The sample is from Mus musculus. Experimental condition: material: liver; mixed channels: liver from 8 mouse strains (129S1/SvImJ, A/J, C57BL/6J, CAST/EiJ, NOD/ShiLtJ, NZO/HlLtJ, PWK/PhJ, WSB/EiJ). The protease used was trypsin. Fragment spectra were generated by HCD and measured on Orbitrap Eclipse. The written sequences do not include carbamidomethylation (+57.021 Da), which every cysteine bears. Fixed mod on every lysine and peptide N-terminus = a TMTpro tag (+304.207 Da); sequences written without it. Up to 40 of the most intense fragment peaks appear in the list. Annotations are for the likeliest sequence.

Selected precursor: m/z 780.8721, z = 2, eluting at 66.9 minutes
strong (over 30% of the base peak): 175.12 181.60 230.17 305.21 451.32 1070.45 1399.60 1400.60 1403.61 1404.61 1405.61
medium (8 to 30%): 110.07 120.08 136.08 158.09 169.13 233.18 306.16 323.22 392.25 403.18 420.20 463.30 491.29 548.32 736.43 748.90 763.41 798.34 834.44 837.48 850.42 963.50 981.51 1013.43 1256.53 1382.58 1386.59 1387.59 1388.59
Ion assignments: y1 at 175.12, tag ion at 305.21, y9 at 1070.45, b5 at 834.44, b1 at 491.29, b4 at 763.41, immonium F at 120.08, y8 at 1013.43, b6 at 981.51, b6-H2O at 963.50, a1 at 463.30, y3 at 420.20, y2 at 306.16, y1-NH3 at 158.09, y6 at 798.34, b2 at 548.32, y3-NH3 at 403.18
Shortlist:
#1 WGSQAFCNMR, probability 0.99
Elemental formula: C61[13C]7H102N18[15N]2O18S2; Bonds covered: 8 of 9; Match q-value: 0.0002; Organism: Mus musculus; Observed mass: 1559.730 Da